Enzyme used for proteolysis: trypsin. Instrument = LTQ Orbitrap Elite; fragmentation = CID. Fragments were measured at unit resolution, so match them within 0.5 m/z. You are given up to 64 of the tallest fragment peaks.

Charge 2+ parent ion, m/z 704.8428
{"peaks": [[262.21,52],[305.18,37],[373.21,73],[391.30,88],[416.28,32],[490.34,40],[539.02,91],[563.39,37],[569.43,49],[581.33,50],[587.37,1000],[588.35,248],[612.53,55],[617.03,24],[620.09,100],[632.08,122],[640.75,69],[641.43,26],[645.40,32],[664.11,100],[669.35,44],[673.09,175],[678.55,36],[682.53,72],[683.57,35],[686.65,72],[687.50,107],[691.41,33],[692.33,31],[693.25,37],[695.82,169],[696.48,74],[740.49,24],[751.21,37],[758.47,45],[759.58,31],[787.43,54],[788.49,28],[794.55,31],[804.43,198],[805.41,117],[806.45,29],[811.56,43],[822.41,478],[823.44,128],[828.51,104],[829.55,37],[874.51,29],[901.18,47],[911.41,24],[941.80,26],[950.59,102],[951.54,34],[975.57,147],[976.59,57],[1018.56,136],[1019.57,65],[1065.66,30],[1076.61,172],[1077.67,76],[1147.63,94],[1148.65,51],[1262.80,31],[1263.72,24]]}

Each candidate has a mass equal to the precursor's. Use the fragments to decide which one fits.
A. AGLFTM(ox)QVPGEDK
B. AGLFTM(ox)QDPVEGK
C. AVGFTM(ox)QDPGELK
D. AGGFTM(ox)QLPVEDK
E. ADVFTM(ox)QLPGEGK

D - AGGFTM(ox)QLPVEDK.

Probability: 99%
Peak labels:
  262.21 y2
  391.30 y3
  490.34 y4
  587.37 y5
  828.51 y7
  975.57 y8
  1076.61 y9
  539.02 y9(2+)
  612.53 y10(2+)
  669.35 y12(2+)
  581.33 b6
  822.41 b8
  1018.56 b10
  1147.63 b11
  373.21 y3-18
  569.43 y5-18
  682.53 y6-18
  811.56 y7-17
  632.08 y11-18(2+)
  416.28 b5-18
  563.39 b6-18
  691.41 b7-18
  804.43 b8-18
  305.18 a4
  695.82 p-18(2+)
  588.35 y5 13C
  683.57 y6-18 13C
  823.44 b8 13C
  829.55 y7 13C
  976.59 y8 13C
  1019.57 b10 13C
  1077.67 y9 13C
  1148.65 b11 13C